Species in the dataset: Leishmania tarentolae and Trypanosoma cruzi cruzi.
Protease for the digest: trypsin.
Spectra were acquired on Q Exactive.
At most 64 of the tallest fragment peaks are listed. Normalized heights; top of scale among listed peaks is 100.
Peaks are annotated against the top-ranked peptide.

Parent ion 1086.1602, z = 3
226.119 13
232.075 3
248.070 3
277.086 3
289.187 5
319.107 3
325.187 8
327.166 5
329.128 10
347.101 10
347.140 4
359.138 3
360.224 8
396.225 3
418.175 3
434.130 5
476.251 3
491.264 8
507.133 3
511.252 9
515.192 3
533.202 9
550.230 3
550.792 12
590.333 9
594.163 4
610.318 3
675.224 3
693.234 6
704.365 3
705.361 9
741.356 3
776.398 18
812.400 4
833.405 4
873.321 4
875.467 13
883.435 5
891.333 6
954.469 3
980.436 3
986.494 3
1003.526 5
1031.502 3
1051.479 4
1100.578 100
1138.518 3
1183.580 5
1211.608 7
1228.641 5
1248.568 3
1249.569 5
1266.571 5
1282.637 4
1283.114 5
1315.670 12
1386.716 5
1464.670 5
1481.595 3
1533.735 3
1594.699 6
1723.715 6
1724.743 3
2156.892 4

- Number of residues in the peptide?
  Residue count: 30.

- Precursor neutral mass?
  Subtract 1.00728 from the m/z and multiply the result by 3: 3255.459 Da.

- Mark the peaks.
  289.187,y3
360.224,y4
491.264,y5
590.333,y6
705.361,y7
776.398,y8
875.467,y9
1003.526,y10
1100.578,y11
550.792,y11 2+
1228.641,y12
1315.670,y13
1386.716,y14
1533.735,y15
1183.580,y22 2+
347.140,b3
418.175,b4
533.202,b5
693.234,b6
891.333,b8
1481.595,b13
1594.699,b14
1723.715,b15
2156.892,b19
986.494,y10-NH3
1211.608,y12-NH3
329.128,b3-H2O
515.192,b5-H2O
675.224,b6-H2O
873.321,b8-H2O
226.119,int QP
232.075,int C[Carbamidomethyl]A
248.070,int SC[Carbamidomethyl]
277.086,int EM[Oxidation]
319.107,int SC[Carbamidomethyl]A
325.187,int PQV
347.101,int C[Carbamidomethyl]AD
359.138,int C[Carbamidomethyl]PT
396.225,int PQVA
476.251,int PYSK
507.133,int C[Carbamidomethyl]ADC[Carbamidomethyl]
511.252,int PQVAD
610.318,int PQVADV
704.365,int PYSKDI

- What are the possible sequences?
  VSC[Carbamidomethyl]ADC[Carbamidomethyl]PTPYSKDIEM[Oxidation]ASQPQVADVMAAAK (confidence 0.99)

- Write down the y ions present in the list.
  y3, y4, y5, y6, y7, y8, y9, y10, y11, y12, y13, y14, y15 and y22.

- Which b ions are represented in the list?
  b3, b4, b5, b6, b8, b13, b14, b15 and b19.

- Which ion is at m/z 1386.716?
  m/z 1386.716 is labelled y14, which refers to the last 14 residues (ASQPQVADVMAAAK), charge 1+.